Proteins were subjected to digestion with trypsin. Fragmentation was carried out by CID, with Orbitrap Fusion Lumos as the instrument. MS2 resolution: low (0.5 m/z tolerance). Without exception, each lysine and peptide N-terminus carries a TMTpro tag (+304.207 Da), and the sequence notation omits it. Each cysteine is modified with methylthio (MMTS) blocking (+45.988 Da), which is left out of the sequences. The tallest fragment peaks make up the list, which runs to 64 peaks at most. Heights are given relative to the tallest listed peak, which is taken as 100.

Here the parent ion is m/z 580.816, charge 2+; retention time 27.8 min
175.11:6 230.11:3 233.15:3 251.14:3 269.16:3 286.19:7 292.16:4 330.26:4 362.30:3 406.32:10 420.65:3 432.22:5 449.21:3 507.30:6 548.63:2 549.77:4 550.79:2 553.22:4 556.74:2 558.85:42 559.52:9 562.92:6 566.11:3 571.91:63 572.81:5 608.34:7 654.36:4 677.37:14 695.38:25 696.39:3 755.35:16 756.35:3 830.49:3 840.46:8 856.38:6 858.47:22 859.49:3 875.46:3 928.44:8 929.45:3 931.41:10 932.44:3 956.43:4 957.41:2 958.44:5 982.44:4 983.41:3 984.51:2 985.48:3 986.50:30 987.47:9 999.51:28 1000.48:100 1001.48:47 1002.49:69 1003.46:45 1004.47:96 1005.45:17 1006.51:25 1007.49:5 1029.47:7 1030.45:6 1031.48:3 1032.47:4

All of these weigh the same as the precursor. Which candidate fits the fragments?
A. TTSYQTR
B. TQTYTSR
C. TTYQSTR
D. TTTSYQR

TTTSYQR (D).

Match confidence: very strong, 99%
Fragment assignments: 175.11 [y1+], 286.19 [y2-NH3+], 406.32 [b1+], 449.21 [y3-NH3+], 507.30 [b2+], 553.22 [y4+], 571.91 [prec-H2O++], 608.34 [b3+], 654.36 [y5+], 677.37 [b4-H2O+], 695.38 [b4+], 696.39 [b4+ M+1], 755.35 [y6+], 756.35 [y6+ M+1], 830.49 [a5+], 840.46 [b5-H2O+], 858.47 [b5+], 859.49 [b5+ M+1], 986.50 [b6+], 987.47 [b6+ M+1]